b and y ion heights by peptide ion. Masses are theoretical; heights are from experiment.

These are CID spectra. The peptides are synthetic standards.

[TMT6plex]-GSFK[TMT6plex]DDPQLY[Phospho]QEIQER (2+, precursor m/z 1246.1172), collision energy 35
545.304,1[y4] 674.347,1[y5] 802.405,1[y6]
878.550,3[b4] 993.577,31[b5] 1045.435,3[y7]
1059.509,1[y14 2+] 1103.025,1[y15 2+] 1108.604,100[b6]
1158.519,4[y8] 1205.657,3[b7] 1286.578,9[y9]
1333.715,2[b8] 1383.630,77[y10] 1446.799,2[b9]
1498.657,14[y11] 1613.684,2[y12] 1946.930,1[b12]

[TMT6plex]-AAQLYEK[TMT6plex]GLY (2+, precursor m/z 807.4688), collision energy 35
301.207,5[b1] 372.244,6[b2] 500.303,14[b3]
501.279,4[y6 2+] 557.821,2[y7 2+] 613.387,11[b4]
621.850,1[y8 2+] 631.879,22[b7 2+] 657.369,4[y9 2+]
660.390,33[b8 2+] 709.445,16[y4] 716.932,100[b9 2+]
776.450,16[b5] 838.487,7[y5] 905.493,14[b6]
1001.551,16[y6] 1114.635,9[y7] 1242.693,6[y8]
1313.730,9[y9]

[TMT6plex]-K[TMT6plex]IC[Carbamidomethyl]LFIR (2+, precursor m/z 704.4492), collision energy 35
288.203,3[y2] 435.271,5[y3] 487.317,26[b4 2+]
548.355,7[y4] 560.851,100[b5 2+] 587.428,27[b1]
617.393,48[b6 2+] 708.386,6[y5] 821.470,23[y6]
860.543,4[b3] 973.627,9[b4] 1120.695,27[b5]
1233.779,42[b6]